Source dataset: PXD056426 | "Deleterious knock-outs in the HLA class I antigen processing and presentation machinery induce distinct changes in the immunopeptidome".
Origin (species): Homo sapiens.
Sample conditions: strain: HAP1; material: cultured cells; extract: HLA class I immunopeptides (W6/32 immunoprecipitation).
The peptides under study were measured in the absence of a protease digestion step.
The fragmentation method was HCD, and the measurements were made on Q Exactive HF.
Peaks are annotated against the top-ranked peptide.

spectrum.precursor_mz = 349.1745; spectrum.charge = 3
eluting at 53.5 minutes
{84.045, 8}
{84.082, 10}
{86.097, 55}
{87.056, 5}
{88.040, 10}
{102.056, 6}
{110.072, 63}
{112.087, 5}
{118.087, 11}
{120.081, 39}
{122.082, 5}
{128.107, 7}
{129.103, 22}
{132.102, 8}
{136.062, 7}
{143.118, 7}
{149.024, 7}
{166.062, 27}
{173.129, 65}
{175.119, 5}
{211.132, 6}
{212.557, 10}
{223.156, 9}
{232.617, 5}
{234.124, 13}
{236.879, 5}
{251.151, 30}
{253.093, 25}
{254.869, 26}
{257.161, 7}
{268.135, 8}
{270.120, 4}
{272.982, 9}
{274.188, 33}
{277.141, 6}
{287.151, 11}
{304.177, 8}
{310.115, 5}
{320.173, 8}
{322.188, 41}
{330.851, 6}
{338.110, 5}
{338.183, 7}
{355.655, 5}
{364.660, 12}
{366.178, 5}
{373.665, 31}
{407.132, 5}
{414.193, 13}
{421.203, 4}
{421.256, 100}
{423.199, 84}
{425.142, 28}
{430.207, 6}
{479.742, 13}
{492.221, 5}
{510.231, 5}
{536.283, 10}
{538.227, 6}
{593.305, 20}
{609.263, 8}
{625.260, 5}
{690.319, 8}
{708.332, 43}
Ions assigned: 421.256 = y3+ | 423.199 = y7++ | 173.129 = a2+ | 110.072 = imm H | 86.097 = imm L/I | 708.332 = y6+ | 120.081 = imm F | 274.188 = y2+ | 251.151 = internal IH | 425.142 = internal HDGD | 253.093 = internal HD | 593.305 = y5+ | 479.742 = y8++ | 414.193 = y7-H2O++ | 118.087 = y1+ | 536.283 = y4+ | 88.040 = imm D | 223.156 = internal IH-CO | 320.173 = b3-H2O+ | 690.319 = y6-H2O+ | 304.177 = internal FR | 338.183 = b3+ | 257.161 = y2-NH3+ | 211.132 = y3++ | 366.178 = internal IHD | 510.231 = b5+ | 492.221 = b5-H2O+ | 112.087 = imm R-NH3 | 310.115 = internal HDG | 625.260 = b6+
Best hit: SIHDGDFRV (prob. 99%)
Theoretical neutral mass: 1044.4989 Da
Mass error: +2.7 ppm
Matched intensity: 67%
Bond coverage: 8 of 8
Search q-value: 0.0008
Protein: Lathosterol oxidase (SC5D, O75845)
Position in protein: 207-215
Taxon: Homo sapiens